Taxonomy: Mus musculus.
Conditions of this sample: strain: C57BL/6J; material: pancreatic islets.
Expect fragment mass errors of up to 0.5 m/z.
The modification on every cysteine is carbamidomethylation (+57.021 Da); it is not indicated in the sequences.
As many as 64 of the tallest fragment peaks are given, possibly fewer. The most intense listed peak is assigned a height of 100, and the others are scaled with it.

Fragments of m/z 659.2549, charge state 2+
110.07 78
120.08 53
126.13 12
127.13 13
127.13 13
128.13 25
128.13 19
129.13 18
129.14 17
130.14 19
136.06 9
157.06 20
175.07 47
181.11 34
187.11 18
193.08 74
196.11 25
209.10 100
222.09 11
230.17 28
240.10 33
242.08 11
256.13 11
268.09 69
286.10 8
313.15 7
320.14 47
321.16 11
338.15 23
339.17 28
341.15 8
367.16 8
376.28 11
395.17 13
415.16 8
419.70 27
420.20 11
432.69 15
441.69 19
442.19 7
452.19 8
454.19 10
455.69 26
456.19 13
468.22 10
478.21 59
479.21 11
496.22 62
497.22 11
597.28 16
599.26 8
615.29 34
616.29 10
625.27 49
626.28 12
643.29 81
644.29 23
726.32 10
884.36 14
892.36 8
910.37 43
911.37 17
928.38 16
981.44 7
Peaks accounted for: {"110.07": "Imm-H", "157.06": "y1-H2O", "175.07": "y1", "230.17": "b2", "338.15": "y2-H2O or y5-H3PO4^2+", "339.17": "y2-NH3", "726.32": "b5", "884.36": "y6-H2O"}
Matches:
1. QTWET[+79.9663]HVT[+79.9663]R | weak, 45%
2. QT[+79.9663]WETHVT[+79.9663]R | very weak, 20%
3. QT[+79.9663]WET[+79.9663]HVTR | very weak, 20%
Same sequence; the site is what is uncertain.
Precursor neutral mass: 1316.495 Da